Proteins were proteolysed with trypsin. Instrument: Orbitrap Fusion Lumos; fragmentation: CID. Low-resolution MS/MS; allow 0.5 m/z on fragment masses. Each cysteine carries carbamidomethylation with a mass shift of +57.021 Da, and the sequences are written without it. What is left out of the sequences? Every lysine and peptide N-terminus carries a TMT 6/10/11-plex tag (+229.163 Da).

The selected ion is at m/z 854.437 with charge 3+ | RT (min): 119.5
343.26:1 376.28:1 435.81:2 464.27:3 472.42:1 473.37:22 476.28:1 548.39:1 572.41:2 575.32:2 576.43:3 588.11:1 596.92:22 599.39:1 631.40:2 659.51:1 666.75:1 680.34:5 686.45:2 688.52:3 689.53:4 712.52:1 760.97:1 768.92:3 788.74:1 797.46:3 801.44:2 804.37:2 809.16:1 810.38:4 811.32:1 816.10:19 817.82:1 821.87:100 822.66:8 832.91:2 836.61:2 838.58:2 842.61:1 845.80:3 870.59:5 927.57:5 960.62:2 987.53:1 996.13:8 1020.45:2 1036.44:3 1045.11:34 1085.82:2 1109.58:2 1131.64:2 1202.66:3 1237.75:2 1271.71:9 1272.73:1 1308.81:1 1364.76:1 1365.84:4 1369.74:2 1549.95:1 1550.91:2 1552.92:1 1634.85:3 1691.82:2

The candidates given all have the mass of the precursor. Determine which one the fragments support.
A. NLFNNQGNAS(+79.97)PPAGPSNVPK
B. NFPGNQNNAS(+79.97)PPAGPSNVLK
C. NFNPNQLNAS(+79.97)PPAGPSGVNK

A, which is NLFNNQGNAS(+79.97)PPAGPSNVPK. Per candidate, the matched b and y ions number 21 for A, 7 for B and 6 for C.

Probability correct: 99%
Peaks accounted for: y_7++ (464.27), y_2 (473.37), a_3 (576.43), y_10++ (596.92), y_11++ (680.34), b_13-H3PO4++ (768.92), b_14-H3PO4++ (797.46), prec-H3PO4+++ (821.87), y_6 (870.59), y_7 (927.57), b_6 (960.62), b_18++ (1045.11), b_9 (1202.66), b_10-H3PO4 (1271.71), b_10-H3PO4 13C (1272.73), b_13 (1634.85), b_14 (1691.82)